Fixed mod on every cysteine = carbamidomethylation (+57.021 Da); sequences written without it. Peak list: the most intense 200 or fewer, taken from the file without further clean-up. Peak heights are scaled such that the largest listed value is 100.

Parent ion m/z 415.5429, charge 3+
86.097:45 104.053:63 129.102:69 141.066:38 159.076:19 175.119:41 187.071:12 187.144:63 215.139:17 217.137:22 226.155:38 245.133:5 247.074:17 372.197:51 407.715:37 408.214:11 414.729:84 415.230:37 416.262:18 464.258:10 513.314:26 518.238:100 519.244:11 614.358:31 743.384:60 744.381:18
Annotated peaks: y1 +R at 175.119; y4 +PMD at 518.238; y6 +PK at 743.384; y6^2 at 372.197; y7^2 +A at 407.715; y8^2 +L at 464.258; b2 +AD at 187.071; a2 at 159.076; ML-28 internal at 217.137; PK internal at 226.155; ML internal at 245.133; DM internal at 247.074; Imm-L/I at 86.097; Imm-M at 104.053; y7^2 13C at 408.214; y4 13C at 519.244; y6 13C at 744.381
Candidate: ADMLAPKPMDR (0.99)
Chemical formula: C52H89N15O16S2 | Backbone bonds with an ion: 6 of 10 | Source protein: Transcription-repair-coupling factor (mfd, Q88KZ1) | Residues: 616-626 | Species: Pseudomonas putida | Precursor neutral mass: 1243.607 Da | Residues whose order the peaks leave open: A1-D2, P6-K7, P8-D10

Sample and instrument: The sample under study is from Pseudomonas putida KT2440. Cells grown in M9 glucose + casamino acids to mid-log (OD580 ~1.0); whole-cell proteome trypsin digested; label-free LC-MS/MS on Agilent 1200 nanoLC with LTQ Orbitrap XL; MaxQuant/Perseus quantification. Experimental condition: strain: PaW85 (KT2440 isogenic); material: whole cells; genotype: wild type; medium: M9 glucose + casamino acids; time: mid-log phase. For digestion, trypsin was used. Acquired on LTQ Orbitrap XL.